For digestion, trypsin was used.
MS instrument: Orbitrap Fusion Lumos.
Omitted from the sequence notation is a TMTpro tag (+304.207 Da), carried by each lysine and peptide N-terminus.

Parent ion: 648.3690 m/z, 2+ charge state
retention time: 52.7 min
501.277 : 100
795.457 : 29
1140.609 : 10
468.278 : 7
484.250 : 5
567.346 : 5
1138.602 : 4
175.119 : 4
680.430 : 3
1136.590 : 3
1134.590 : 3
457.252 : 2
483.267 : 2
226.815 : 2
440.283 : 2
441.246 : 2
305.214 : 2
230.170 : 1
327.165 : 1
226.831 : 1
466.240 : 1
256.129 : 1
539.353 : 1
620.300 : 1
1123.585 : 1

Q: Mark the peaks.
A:
| m/z | ion |
|---|---|
| 175.119 | y1+ |
| 501.277 | y5+ |
| 468.278 | b1+ |
| 567.346 | b2+ |
| 680.430 | b3+ |
| 795.457 | b4+ |
| 483.267 | y5-H2O+ |
| 484.250 | y5-NH3+ |
| 440.283 | a1+ |
| 539.353 | a2+ |
| 256.129 | PGT internal |
| 327.165 | PGTA internal |
| 305.214 | tag ion |

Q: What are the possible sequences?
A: {"YVIDPGTAR": "99%"}

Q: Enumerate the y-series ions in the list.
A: y1 and y5.

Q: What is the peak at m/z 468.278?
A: m/z 468.278 represents b1+, namely the first residue (Y), charge 1+.

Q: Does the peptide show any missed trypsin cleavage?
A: The peptide contains none.

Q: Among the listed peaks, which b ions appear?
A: b1, b2, b3 and b4.